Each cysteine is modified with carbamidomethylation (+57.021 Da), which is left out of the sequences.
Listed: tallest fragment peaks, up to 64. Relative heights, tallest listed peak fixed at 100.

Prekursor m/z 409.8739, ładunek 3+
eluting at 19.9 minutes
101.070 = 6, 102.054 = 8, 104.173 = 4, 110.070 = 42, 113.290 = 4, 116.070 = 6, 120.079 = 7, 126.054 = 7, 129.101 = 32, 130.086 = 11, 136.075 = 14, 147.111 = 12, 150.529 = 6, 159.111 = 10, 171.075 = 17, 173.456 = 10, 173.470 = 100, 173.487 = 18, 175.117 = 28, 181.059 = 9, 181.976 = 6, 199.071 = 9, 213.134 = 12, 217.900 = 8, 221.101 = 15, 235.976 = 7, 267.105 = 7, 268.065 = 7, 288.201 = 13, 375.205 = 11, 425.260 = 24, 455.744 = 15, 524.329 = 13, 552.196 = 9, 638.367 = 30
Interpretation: ESTGSQNVHLR
Confidence: 99%
Modified residues: none; Intensity explained: 39%; Bond coverage: 6 of 10; Organism: Labeo rohita; Order not shown by the fragments: E1-T3, G4-Q6
Fragment matches:
- y1 +R, 175.117
- y2 +L, 288.201
- y3 +H, 425.260
- y3++, 213.134
- y4 +V, 524.329
- y5 +N, 638.367
- y8++ +GSQ, 455.744
- y6-NH3++, 375.205
- b2-H2O, 199.071
- a1, 102.054
- Q immonium, 101.070
- H immonium, 110.070

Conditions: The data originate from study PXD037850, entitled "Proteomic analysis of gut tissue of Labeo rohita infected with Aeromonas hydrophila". Source organism: Labeo rohita. Experimental condition: material: intestine tissue; treatment: vehicle (PBS injection); time: 48 hours post infection. Protein cleavage by trypsin. Instrument: Orbitrap Fusion, HCD.